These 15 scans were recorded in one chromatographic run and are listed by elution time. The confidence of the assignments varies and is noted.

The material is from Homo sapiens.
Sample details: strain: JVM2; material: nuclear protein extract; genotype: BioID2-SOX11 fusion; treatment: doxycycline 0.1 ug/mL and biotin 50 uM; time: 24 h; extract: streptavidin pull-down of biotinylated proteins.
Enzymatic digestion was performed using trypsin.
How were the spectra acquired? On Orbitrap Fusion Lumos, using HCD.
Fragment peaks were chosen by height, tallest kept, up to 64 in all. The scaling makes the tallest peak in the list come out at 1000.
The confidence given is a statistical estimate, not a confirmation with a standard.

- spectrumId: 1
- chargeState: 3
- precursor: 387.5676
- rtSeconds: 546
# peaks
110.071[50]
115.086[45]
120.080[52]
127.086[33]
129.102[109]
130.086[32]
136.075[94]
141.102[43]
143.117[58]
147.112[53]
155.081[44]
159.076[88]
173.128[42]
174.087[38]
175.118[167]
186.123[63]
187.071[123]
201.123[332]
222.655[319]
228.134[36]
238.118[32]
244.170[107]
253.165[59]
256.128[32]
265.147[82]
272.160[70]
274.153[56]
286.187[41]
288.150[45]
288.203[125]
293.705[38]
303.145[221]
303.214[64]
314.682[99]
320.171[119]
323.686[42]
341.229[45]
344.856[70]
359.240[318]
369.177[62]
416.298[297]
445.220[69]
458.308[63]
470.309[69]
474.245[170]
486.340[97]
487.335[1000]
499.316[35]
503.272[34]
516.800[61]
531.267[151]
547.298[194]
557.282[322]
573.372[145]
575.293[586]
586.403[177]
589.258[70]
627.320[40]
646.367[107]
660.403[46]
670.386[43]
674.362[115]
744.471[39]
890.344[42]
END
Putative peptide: SLRW(+31.99)VRAIK
Est. probability: 0.70
Could also be: SLRW(+31.99)VARIK (confidence 0.15)
Two adjacent residues could be the other way round.
Fragment matches (first sequence): 487.335 = y4 | 575.293 = b4 | 201.123 = b2 | 557.282 = b4-H2O | 547.298 = a4 | 586.403 = y5 | 474.245 = internal RW(+31.99)V | 674.362 = b5 | 129.102 = y1-H2O | 244.170 = y4 2+ | 646.367 = a5 | 470.309 = y4-NH3 | 147.112 = y1 | 288.150 = b4 2+ | 341.229 = internal RAI | 173.128 = a2 | 293.705 = y5 2+ | 130.086 = y1-NH3

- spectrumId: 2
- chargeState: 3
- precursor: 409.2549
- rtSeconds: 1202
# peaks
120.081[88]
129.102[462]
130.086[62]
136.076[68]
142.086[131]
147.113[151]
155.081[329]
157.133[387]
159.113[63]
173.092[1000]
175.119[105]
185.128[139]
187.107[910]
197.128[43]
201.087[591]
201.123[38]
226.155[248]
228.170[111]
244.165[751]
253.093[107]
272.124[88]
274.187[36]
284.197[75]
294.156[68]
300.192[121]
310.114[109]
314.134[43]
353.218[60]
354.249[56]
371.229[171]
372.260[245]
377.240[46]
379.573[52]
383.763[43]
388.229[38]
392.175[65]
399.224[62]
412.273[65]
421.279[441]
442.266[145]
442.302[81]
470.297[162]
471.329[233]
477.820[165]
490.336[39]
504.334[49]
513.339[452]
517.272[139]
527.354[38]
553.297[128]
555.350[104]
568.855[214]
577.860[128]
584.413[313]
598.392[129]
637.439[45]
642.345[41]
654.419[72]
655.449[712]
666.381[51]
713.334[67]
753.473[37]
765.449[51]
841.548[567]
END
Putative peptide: AEAIK(+58.01)ALVKPK
Est. probability: 0.75
Could also be: n/a
Fragment matches: 173.092 = a2 | 244.165 = y2 | 655.449 = y6 | 201.087 = b2 | 841.548 = y7 | 129.102 = y1-H2O | 513.339 = y9 2+ | 421.279 = y7 2+ | 157.133 = internal AI-CO | 584.413 = y5 | 226.155 = y2-H2O | 372.260 = y3 | 471.329 = y4 | 568.855 = y10-H2O 2+ | 371.229 = internal AIK(+58.01) | 477.820 = y8 2+ | 470.297 = internal K(+58.01)ALV | 147.113 = y1 | 442.266 = internal AIK(+58.01)A | 185.128 = internal AI | 553.297 = b5-H2O | 577.860 = y10 2+ | 300.192 = internal IK(+58.01) | 228.170 = internal VK | 272.124 = b3 | 284.197 = y5-NH3 2+ | 130.086 = y1-NH3 | 354.249 = y3-H2O | 642.345 = b6

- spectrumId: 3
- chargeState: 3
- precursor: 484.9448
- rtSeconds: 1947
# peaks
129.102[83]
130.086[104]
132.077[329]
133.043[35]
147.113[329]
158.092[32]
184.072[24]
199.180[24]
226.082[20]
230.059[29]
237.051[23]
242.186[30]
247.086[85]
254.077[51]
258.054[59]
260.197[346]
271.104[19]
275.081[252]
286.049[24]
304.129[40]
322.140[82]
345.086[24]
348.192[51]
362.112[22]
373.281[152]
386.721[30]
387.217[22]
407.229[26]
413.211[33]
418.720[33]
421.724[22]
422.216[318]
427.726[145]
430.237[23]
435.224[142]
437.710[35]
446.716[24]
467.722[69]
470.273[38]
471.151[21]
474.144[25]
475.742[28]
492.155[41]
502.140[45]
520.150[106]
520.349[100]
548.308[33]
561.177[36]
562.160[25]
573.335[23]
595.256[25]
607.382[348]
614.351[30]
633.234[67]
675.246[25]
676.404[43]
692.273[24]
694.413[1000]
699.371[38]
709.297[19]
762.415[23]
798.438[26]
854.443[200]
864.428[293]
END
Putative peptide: RVVN(+0.98)GKVEYFLK
Est. probability: 0.40
Could also be: n/a
Fragment matches: 260.197 = y2 | 147.113 = y1 | 130.086 = y1-NH3 | 129.102 = y1-H2O | 699.371 = y5 | 470.273 = b4 | 242.186 = y2-H2O | 798.438 = y6

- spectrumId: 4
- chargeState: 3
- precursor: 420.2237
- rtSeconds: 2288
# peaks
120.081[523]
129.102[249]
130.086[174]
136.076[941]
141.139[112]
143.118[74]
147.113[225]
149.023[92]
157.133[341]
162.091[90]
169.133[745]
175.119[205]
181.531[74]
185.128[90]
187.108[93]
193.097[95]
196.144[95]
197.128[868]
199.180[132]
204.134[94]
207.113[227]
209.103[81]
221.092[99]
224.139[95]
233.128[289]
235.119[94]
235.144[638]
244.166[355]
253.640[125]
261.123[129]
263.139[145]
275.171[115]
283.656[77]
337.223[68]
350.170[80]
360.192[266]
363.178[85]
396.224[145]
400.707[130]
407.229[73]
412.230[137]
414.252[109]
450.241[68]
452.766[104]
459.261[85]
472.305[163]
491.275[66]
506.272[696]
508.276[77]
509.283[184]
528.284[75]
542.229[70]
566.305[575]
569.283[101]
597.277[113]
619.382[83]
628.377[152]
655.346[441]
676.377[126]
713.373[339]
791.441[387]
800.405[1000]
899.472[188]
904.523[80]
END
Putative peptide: (+26.02)-VAYVSFGPHAGK
Est. probability: 0.85
Could also be: n/a
Monoisotopic mass: 1257.6506 Da
Species: Homo sapiens
Fragment matches: 800.405 = y8 | 136.076 = imm(Y) | 197.128 = b2 | 169.133 = a2 | 235.144 = internal YV-CO | 566.305 = y6 | 120.081 = imm(F) | 713.373 = y7 | 360.192 = b3 | 129.102 = y1-H2O | 147.113 = y1 | 899.472 = y9 | 509.283 = y5 | 130.086 = y1-NH3 | 263.139 = internal YV | 412.230 = y4 | 400.707 = y8 2+ | 275.171 = y3 | 235.119 = internal PH | 204.134 = y2 | 187.108 = y2-NH3 | 363.178 = internal GPHA | 459.261 = b4 | 209.103 = internal HA | 350.170 = internal YVS | 283.656 = y6 2+ | 528.284 = b5-H2O | 450.241 = y9 2+

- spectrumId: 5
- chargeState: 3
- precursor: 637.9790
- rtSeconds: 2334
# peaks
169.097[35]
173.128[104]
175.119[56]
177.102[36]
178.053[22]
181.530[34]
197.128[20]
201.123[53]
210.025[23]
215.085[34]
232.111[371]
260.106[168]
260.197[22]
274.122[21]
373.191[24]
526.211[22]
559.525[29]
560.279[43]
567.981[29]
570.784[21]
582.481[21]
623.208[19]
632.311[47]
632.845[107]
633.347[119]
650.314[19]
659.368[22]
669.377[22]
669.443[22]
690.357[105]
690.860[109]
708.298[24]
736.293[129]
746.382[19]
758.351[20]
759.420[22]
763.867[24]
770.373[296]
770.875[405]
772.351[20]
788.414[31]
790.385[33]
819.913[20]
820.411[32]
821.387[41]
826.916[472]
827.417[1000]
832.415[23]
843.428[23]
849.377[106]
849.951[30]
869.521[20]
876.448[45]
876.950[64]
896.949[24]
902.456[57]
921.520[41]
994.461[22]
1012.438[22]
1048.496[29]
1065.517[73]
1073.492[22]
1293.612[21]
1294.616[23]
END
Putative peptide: C(+57.02)VIC(+57.02)DSYVRPC(+71.04)TLVR
Est. probability: 0.70
Could also be: n/a
Fragment matches: 826.916 = y13 2+ | 770.875 = y12 2+ iso1 | 232.111 = a2 | 770.373 = y12 2+ | 260.106 = b2 | 633.347 = y10 2+ iso1 | 690.860 = y11 2+ iso1 | 632.845 = y10 2+ | 690.357 = y11 2+ | 876.950 = y14 2+ iso1 | 175.119 = y1 | 876.448 = y14 2+ | 373.191 = b3 | 759.420 = y6

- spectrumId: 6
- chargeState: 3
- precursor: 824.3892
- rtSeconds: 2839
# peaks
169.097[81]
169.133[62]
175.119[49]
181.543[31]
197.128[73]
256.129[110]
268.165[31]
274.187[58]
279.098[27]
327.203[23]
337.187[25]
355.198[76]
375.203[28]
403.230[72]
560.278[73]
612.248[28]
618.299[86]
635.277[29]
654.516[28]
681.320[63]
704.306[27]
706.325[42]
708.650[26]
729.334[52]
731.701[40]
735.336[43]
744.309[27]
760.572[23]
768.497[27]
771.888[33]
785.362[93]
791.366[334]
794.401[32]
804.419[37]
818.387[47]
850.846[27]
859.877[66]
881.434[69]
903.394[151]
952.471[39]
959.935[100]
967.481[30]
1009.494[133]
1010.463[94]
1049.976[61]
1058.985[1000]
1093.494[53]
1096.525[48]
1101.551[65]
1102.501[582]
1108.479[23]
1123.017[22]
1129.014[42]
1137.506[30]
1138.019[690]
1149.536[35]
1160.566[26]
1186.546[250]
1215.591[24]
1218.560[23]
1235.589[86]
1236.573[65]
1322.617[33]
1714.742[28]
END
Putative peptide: VPASPTLSSSAESPEGASLYDEVR, carrying a sodium ion in place of a proton (+21.982 Da) at an undetermined site
Est. probability: 0.90
Could also be: n/a
Species: Homo sapiens
Fragment matches: 1058.985 = y20 2+ | 1138.019 = y22 2+ | 1102.501 = y21 2+ | 791.366 = y23 3+ | 1186.546 = y23 2+ | 903.394 = y17 2+ | 1009.494 = y9 | 256.129 = internal PAS | 959.935 = y18 2+ | 1010.463 = y19 2+ | 618.299 = y11 2+ | 1235.589 = y11 | 169.097 = internal PA | 355.198 = b4 | 197.128 = b2 | 403.230 = y3 | 881.434 = y7 | 859.877 = y16 2+ | 1236.573 = b13 | 681.320 = y5 | 169.133 = a2 | 1049.976 = y20-H2O 2+ | 274.187 = y2 | 1093.494 = y21-H2O 2+ | 175.119 = y1 | 818.387 = precursor-H2O 3+ | 735.336 = y21 3+ | 1129.014 = y22-H2O 2+ | 952.471 = y8 | 1149.536 = b12 | 1322.617 = y12 | 794.401 = y6 | 268.165 = b3 | 279.098 = internal YD | 337.187 = b4-H2O | 327.203 = a4 | 1218.560 = b13-H2O

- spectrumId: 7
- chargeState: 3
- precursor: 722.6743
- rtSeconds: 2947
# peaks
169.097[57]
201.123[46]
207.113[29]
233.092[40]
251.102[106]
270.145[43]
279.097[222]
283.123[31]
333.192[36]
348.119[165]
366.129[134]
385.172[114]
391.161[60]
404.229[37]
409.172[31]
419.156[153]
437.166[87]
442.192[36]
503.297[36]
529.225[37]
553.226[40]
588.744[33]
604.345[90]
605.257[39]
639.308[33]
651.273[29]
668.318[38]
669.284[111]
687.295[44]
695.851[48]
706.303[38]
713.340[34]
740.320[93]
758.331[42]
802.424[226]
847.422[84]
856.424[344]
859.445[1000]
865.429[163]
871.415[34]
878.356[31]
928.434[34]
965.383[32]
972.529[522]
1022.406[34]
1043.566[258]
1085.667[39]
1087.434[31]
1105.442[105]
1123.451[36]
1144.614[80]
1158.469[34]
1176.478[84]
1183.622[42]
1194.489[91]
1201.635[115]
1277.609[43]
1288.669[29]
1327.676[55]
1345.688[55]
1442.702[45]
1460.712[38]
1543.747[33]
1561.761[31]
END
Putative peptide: GTTGHHSPLFRGQEDASPDR at M+1
Est. probability: 0.30
Could also be: n/a
Fragment matches: 856.424 = y15 2+ | 847.422 = y15-H2O 2+ | 695.851 = y12 2+ | 1277.609 = y11 | 639.308 = y11 2+

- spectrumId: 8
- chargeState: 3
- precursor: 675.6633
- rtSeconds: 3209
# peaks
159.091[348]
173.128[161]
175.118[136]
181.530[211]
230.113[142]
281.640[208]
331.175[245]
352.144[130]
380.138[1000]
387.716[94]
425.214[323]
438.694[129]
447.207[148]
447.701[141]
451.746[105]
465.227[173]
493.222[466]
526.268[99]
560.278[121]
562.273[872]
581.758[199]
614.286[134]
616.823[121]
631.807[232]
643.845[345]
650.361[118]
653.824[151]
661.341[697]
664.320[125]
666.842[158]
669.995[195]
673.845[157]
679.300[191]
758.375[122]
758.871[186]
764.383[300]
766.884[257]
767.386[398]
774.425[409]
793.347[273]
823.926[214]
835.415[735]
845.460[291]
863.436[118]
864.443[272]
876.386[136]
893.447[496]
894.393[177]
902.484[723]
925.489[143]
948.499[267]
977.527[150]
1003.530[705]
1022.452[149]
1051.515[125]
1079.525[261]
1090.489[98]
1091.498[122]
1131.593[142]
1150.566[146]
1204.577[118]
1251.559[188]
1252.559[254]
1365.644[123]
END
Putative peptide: C(+39.99)VHIWNTQTGALVHSYR
Est. probability: 0.70
Could also be: n/a
Fragment matches: 380.138 = b3 | 562.273 = y4 | 902.484 = y8 | 1003.530 = y9 | 661.341 = y5 | 493.222 = b4 | 774.425 = y6 | 767.386 = y13 2+ iso1 | 159.091 = imm(W) | 425.214 = y3 | 845.460 = y7 | 793.347 = b6 | 766.884 = y13 2+ | 1252.559 = b11 iso1 | 331.175 = y5 2+ | 281.640 = y4 2+ | 581.758 = b10-H2O 2+ | 679.300 = b5 | 1251.559 = b11 | 758.871 = y13-NH3 2+ iso1 | 894.393 = b7 | 465.227 = a4 | 673.845 = y12 2+ | 1022.452 = b8 | 1131.593 = y10 | 230.113 = internal TQ | 447.701 = b7 2+ | 876.386 = b7-H2O | 175.118 = y1 | 352.144 = a3 | 438.694 = b7-H2O 2+ | 758.375 = y13-NH3 2+ | 616.823 = y11 2+ | 451.746 = y8 2+ | 387.716 = y6 2+

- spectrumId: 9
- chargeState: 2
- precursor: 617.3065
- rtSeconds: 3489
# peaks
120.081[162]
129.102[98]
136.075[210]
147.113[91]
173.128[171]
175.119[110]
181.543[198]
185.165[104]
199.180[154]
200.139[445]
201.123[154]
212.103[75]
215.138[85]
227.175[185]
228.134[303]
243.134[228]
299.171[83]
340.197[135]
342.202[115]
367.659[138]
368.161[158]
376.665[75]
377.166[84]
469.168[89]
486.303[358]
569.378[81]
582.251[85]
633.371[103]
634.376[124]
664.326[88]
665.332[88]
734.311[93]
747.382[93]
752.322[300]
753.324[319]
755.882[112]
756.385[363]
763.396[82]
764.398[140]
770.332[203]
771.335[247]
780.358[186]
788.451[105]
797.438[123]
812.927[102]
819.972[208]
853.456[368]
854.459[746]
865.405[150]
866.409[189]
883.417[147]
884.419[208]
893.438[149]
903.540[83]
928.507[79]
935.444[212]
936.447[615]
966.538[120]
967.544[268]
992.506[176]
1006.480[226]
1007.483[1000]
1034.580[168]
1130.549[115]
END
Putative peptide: NLAGDVC(+71.04)AIMR
Est. probability: 0.35
Could also be: n/a
Fragment matches: 200.139 = a2 | 228.134 = b2 | 1006.480 = y9 | 935.444 = y8 | 175.119 = y1 | 664.326 = y5 | 299.171 = b3 | 763.396 = y6

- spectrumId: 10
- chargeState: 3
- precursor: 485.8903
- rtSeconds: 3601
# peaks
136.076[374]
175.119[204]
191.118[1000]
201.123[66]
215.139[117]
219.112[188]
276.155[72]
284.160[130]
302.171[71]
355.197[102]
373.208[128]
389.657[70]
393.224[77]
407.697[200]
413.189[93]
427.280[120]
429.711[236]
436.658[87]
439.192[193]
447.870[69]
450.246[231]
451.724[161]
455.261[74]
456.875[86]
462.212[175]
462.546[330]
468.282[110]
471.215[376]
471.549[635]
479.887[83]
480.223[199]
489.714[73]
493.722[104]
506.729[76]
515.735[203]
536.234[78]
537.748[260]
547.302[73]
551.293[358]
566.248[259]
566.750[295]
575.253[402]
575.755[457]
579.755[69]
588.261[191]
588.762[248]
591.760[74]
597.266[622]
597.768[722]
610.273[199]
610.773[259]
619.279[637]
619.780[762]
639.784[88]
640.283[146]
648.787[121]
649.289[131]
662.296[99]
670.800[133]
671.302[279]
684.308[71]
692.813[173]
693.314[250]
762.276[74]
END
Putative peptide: AFYGDTLVTGFAR plus a calcium ion in place of two protons (+37.947 Da), site not determined
Est. probability: 0.90
Could also be: n/a
Species: Homo sapiens
Fragment matches: 191.118 = a2 | 619.780 = y11 2+ iso1 | 619.279 = y11 2+ | 136.076 = imm(Y) | 551.293 = y5 | 537.748 = y10 2+ | 610.773 = y11-H2O 2+ iso1 | 693.314 = y12 2+ iso1 | 450.246 = y4 | 175.119 = y1 | 610.273 = y11-H2O 2+ | 219.112 = b2 | 462.212 = y12 3+ | 692.813 = y12 2+ | 413.189 = y11 3+ | 479.887 = precursor-H2O 3+ | 393.224 = y3

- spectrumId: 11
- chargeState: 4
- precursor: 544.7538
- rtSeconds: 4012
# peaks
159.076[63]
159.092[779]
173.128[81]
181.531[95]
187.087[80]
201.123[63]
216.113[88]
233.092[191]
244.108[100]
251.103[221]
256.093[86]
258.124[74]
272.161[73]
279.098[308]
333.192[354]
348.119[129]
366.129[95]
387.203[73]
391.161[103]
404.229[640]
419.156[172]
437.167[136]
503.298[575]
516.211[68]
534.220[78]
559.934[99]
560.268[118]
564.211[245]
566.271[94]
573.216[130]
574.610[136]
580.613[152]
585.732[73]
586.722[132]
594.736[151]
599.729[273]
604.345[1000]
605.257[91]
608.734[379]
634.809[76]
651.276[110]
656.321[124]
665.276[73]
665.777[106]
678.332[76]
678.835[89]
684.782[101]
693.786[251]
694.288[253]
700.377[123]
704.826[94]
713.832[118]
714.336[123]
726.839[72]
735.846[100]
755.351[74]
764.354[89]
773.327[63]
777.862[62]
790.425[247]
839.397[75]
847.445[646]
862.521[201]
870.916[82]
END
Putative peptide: YDSAPATDGSGTALGWTVAWK, carrying a sodium ion in place of a proton (+21.982 Da) at an undetermined site
Est. probability: 0.90
Could also be: n/a
Species: Streptomyces avidinii
Fragment matches: 604.345 = y5 | 159.092 = imm(W) | 847.445 = y7 | 404.229 = y3 | 503.298 = y4 | 333.192 = y2 | 279.098 = b2 | 790.425 = y6 | 251.103 = a2 | 419.156 = b4-H2O | 437.167 = b4 | 348.119 = b3-H2O | 244.108 = internal GW | 366.129 = b3 | 605.257 = b6 | 216.113 = internal GW-CO | 173.128 = internal TV-CO | 534.220 = b5 | 258.124 = internal AW | 272.161 = internal TVA | 387.203 = y3-NH3 | 516.211 = b5-H2O | 159.076 = internal SA | 201.123 = internal TV | 777.862 = y15-NH3 2+

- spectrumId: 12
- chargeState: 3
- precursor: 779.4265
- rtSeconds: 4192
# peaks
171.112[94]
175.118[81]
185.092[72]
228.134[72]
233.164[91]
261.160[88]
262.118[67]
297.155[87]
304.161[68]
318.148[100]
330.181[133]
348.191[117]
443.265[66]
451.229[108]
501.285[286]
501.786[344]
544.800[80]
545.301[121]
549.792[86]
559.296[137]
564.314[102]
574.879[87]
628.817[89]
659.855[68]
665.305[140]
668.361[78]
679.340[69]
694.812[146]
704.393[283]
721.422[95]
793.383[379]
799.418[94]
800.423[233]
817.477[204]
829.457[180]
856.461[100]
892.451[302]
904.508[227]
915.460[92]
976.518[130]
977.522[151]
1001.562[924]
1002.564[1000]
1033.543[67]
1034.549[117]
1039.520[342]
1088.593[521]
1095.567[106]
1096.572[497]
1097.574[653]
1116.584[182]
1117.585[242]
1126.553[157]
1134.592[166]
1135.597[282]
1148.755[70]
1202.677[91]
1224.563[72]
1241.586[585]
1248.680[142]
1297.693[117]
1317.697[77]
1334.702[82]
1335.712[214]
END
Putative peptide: not identified

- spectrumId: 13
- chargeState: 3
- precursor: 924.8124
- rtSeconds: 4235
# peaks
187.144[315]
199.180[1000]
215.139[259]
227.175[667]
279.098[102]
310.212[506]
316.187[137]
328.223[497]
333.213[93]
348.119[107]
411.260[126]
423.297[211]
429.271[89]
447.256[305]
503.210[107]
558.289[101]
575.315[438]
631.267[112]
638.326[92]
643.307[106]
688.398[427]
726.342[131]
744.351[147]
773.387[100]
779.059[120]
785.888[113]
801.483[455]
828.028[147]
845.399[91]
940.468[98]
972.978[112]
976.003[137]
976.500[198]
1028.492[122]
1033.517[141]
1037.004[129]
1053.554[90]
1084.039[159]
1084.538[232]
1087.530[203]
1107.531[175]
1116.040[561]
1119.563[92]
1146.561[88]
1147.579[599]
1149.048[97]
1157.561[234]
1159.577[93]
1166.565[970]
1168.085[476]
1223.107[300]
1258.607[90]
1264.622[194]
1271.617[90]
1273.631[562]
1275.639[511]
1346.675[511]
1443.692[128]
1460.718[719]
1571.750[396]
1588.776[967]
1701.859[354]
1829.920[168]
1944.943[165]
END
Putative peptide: LLTTILHSDGDLTEQGKISKPDM(+15.99)SR at M+1
Est. probability: 0.30
Could also be: LLTTILHSDGDLTEQ(+0.98)GKISKPDM(+15.99)SR (confidence 0.20)
Deamidation and a 13C precursor both add about 1 Da.
Fragment matches (first sequence): 199.180 = a2 | 1588.776 = y14-NH3 | 227.175 = b2 | 310.212 = b3-H2O | 328.223 = b3 | 1264.622 = y23-NH3 2+ | 316.187 = internal LTT | 411.260 = b4-H2O | 429.271 = b4

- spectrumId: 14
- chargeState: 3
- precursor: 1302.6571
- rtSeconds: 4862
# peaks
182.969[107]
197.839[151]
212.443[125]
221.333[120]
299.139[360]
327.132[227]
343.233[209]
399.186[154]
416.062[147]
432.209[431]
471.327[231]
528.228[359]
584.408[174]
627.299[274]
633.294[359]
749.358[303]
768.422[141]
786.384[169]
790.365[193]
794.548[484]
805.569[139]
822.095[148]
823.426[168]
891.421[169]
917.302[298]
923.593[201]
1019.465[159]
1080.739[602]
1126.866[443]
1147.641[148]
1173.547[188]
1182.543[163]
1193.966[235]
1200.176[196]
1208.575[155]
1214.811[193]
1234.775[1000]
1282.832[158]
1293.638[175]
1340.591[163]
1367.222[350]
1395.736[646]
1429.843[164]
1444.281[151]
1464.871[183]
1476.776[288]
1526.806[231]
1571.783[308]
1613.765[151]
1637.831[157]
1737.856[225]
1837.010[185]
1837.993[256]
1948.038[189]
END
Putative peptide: YYPTAEEVYGPEVETIVQEEDTQ(+0.98)PLTEPIIKPVK
Est. probability: 0.70
Could also be: YYPTAEEVYGPEVETIVQ(+0.98)EEDTQPLTEPIIKPVK (confidence 0.10)
The doubt is over which residue is modified.
Fragment matches (first sequence): 1234.775 = y11 | 1395.736 = y25 2+ | 794.548 = y7 | 299.139 = a2 | 528.228 = internal PTAEE | 1367.222 = y24 2+ | 627.299 = internal PTAEEV | 1837.993 = y16 | 471.327 = y4 | 1526.806 = y27 2+ | 327.132 = b2 | 343.233 = y3 | 923.593 = y8 | 1948.038 = y17-H2O | 1464.871 = y13 | 584.408 = y5 | 399.186 = internal PTAE

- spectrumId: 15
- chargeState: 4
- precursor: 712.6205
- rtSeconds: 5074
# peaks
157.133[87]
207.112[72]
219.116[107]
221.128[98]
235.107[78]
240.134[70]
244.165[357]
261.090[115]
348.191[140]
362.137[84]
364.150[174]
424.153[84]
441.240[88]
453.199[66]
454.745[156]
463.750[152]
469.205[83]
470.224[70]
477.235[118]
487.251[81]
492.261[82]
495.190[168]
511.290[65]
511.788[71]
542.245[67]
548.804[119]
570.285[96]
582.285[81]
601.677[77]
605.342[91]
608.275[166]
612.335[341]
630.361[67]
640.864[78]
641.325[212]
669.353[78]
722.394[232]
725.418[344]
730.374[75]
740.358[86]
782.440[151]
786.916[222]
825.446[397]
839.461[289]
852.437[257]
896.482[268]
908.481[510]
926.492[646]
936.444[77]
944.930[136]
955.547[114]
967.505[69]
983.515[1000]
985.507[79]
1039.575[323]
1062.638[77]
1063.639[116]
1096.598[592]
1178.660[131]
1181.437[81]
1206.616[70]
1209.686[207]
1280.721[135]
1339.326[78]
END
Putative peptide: no peptide assigned